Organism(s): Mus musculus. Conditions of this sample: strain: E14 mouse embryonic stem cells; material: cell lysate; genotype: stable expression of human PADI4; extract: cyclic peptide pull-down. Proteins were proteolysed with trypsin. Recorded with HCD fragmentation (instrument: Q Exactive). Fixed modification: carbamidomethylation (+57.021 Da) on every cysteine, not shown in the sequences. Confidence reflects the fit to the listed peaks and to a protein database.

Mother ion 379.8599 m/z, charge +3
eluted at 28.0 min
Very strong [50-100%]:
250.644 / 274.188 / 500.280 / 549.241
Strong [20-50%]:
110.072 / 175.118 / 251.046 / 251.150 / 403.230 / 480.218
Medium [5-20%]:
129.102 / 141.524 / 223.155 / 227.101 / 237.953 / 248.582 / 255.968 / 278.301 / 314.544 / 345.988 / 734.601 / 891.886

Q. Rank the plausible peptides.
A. HINDSAPEVR, secure, 99%

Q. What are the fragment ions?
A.
- 110.072: immonium H
- 175.118: y1
- 223.155: a2
- 227.101: internal PE
- 250.644: y4²⁺
- 251.150: b2
- 274.188: y2
- 403.230: y3
- 480.218: b4
- 500.280: y4
- 549.241: b5-H2O